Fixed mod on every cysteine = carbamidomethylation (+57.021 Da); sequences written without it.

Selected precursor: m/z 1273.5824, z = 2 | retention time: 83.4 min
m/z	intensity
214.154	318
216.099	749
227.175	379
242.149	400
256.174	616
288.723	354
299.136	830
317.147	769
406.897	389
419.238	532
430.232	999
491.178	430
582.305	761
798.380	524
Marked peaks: internal QL-CO 214.154 | internal SQ 216.099 | internal LL 227.175 | internal QL 242.149 | y(2) 256.174 | b(3)-H2O 299.136 | b(3) 317.147 | y(3) 419.238 | b(4) 430.232 | y(4) 582.305 | y(6) 798.380
Suggested sequence: TSQLLAELNFEEDEEDTYYTK[Label:13C(6)15N(2)] - fairly confident, 90%
Elemental formula: C105[13C]6H164N22[15N]2O44 | Cleavages seen: 6 of 20 | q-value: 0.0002 | Protein match: Regulator of nonsense transcripts 1 (UPF1, Q92900) | Residues: 96-116 | Protein's organism: Homo sapiens | Order not shown by the fragments: T1-Q3, L5-E15, D16-T17, T20-K21

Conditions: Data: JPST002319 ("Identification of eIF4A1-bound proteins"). The origin of the sample is Homo sapiens. Recorded for this sample: strain: HEK293; material: cells; extract: streptavidin pulldown; silac mix: light naive cells vs heavy SBP-tagged eIF4A1-expressing cells. Protease: trypsin. The instrument was Q Exactive.